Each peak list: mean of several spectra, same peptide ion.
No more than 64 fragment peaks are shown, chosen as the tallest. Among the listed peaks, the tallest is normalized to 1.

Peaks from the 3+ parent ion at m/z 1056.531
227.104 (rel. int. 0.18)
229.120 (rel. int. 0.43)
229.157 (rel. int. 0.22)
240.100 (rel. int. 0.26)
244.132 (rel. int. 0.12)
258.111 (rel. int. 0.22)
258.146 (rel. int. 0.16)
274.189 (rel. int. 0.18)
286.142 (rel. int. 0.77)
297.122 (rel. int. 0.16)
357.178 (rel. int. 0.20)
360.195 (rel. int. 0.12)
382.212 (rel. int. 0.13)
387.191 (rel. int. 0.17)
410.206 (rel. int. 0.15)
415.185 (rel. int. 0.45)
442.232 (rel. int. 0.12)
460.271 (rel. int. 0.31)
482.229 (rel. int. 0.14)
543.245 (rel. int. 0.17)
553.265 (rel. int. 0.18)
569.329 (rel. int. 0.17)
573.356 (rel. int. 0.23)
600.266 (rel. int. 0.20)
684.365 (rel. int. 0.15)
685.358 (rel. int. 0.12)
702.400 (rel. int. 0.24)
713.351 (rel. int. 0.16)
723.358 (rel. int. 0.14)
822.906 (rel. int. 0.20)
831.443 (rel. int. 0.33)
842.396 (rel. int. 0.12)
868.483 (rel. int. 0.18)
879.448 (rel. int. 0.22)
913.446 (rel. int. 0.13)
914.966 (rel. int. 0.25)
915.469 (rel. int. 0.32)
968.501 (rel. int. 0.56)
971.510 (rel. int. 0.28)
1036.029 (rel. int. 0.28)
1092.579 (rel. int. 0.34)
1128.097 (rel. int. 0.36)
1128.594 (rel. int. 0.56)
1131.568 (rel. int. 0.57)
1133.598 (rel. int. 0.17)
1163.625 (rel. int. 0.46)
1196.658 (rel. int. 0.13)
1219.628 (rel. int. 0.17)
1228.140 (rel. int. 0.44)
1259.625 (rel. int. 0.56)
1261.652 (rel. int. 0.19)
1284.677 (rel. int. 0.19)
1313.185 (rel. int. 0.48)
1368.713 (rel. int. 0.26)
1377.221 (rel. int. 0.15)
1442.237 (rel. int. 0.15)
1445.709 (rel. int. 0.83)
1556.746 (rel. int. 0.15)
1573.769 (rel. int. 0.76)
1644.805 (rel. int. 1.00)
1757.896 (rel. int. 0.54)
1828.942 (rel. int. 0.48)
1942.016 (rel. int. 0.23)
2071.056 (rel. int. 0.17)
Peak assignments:
229.120: internal VE
240.100: internal EQ-H2O
258.111: internal EQ
258.146: a3+
274.189: y2+
286.142: b3+
357.178: internal VEQ
387.191: a4+
415.185: b4+
460.271: y3+
543.245: b5+
573.356: y4+
600.266: b6+
685.358: a7+
702.400: y5+
713.351: b7+
723.358: y10++
822.906: y12++
831.443: y6+
842.396: b8+
879.448: y13++
914.966: y14++
915.469: y14++ iso1
968.501: y7+
971.510: y15++
1036.029: y16++
1092.579: y17++
1128.097: y18++
1128.594: y18++ iso1
1131.568: y8+
1219.628: y20-NH3++
1228.140: y20++
1259.625: y9+
1284.677: y21++
1313.185: y22++
1368.713: y23-NH3++
1377.221: y23++
1445.709: y10+
1556.746: y11-NH3+
1573.769: y11+
1644.805: y12+
1757.896: y13+
1828.942: y14+
1942.016: y15+
2071.056: y16+
Peptide: ADVEQGLEAALELALAQWQYHEELWVR, secure
Intensity explained: 82% | Bond coverage: 23 of 26 | Protein match: Inorganic triphosphatase (ygiF, P30871) | Protein's organism: Escherichia coli

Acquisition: The biological material was derived from Escherichia coli. The fragments were produced by HCD.